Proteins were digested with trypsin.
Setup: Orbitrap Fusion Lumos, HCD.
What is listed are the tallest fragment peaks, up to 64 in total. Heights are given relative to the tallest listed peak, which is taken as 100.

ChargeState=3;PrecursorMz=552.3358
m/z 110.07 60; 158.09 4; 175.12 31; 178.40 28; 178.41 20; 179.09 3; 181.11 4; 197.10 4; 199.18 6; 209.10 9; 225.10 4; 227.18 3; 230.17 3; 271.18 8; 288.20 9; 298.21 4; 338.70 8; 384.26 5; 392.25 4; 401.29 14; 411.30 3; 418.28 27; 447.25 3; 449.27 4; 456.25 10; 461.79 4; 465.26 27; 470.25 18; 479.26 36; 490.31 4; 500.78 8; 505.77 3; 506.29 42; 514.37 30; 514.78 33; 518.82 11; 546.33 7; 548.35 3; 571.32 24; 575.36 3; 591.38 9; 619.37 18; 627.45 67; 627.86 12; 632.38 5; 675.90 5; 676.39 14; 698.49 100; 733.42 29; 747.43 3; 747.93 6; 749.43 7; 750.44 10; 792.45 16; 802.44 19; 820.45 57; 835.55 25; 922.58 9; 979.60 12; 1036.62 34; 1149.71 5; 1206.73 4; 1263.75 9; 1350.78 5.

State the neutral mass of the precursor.
The m/z less the proton mass (1.00728), all multiplied by 3, is 1653.986 Da.

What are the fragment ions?
175.12 y1 +R
288.20 y2 +L
401.29 y3 +L
514.37 y4 +L
627.45 y5 +L
698.49 y6 +A
835.55 y7 +H
418.28 y7²⁺
922.58 y8 +S
461.79 y8²⁺
979.60 y9 +G
490.31 y9²⁺
1036.62 y10 +G
518.82 y10²⁺
1149.71 y11 +L
575.36 y11²⁺
1206.73 y12 +G
1263.75 y13 +G
632.38 y13²⁺
392.25 b1 +(tmtpro)-S
449.27 b2 +G
506.29 b3 +G
619.37 b4 +L
676.39 b5 +G
733.42 b6 +G
820.45 b7 +S
479.26 b8²⁺ +H
514.78 b9²⁺ +A
571.32 b10²⁺ +L
627.86 b11²⁺ +L
158.09 y1-NH3
271.18 y2-NH3
384.26 y3-NH3
802.44 b7-H2O
470.25 b8-H2O²⁺
505.77 b9-H2O²⁺
591.38 a4
792.45 a7
546.33 precursor-H2O³⁺
181.11 int. HA-CO
197.10 int. SH-CO
199.18 int. LL-CO
209.10 int. HA
225.10 int. SH
227.18 int. LL
298.21 int. ALL
411.30 int. ALLL
110.07 H immonium

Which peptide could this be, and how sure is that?
(tmtpro)-SGGLGGSHALLLLR
Confidence in the match: almost certain, 99%

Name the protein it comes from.
Leucine-rich PPR motif-containing protein, mitochondrial (LRPPRC, P42704), residues 115 to 128.

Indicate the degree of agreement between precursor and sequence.
The theoretical value, m/z 552.3356, yields a relative error of +0.3 ppm.